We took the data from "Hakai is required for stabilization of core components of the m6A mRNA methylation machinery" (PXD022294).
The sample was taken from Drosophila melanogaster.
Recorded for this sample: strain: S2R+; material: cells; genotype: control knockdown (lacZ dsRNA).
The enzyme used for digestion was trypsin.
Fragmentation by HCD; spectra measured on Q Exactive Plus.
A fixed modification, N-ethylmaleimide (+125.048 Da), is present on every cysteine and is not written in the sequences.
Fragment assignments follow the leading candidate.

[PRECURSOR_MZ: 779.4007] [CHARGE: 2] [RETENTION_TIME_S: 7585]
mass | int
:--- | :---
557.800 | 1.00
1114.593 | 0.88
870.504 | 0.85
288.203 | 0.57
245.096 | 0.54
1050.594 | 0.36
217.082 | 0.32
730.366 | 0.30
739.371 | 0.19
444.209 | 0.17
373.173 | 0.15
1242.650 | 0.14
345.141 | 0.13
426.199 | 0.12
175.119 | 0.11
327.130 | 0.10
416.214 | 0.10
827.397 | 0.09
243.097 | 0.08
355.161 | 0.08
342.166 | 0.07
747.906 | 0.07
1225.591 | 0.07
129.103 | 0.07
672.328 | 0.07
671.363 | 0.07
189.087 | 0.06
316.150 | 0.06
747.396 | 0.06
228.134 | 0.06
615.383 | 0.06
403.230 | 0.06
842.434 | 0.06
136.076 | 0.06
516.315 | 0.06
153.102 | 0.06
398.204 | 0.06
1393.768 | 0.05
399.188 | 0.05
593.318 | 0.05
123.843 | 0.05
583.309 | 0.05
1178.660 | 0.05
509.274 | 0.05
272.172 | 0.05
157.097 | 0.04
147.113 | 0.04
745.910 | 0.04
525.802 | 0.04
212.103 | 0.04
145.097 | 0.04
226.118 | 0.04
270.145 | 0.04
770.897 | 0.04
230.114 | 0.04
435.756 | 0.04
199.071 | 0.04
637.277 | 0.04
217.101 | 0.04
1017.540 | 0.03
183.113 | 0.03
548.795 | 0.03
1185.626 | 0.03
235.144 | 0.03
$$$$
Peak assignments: 129.103 -> int. VG-CO; 157.097 -> int. VG; 175.119 -> y1; 189.087 -> a2; 199.071 -> b2-H2O; 217.082 -> b2; 217.101 -> int. PM[+15.9949]-CO; 226.118 -> int. GAP; 228.134 -> int. VGA; 245.096 -> int. PM[+15.9949]; 288.203 -> y2; 316.150 -> b3; 355.161 -> b4-H2O; 373.173 -> b4; 403.230 -> y3; 416.214 -> a5; 426.199 -> b5-H2O; 435.756 -> y8++; 444.209 -> b5; 509.274 -> y9++; 516.315 -> y4; 525.802 -> y10-CH4SO++; 548.795 -> y10-H2O++; 557.800 -> y10++; 583.309 -> int. PGTVID; 593.318 -> y11++; 615.383 -> y5; 671.363 -> y13++; 747.396 -> precursor-CH4SO++; 870.504 -> y8; 1017.540 -> y9; 1050.594 -> y10-CH4SO; 1114.593 -> y10; 1178.660 -> y12-CH4SO; 1185.626 -> y11; 1242.650 -> y12
Candidate sequences:
  SEVGAPM[+15.9949]PGTVIDIR (99%)
Modifications: oxidation on M7
Theoretical neutral mass: 1556.7868 Da
Error: +0.0 ppm
Intensity explained: 77%
Observed mass: 1556.787 Da
Stretches of unproven order: S1-E2, P8-T10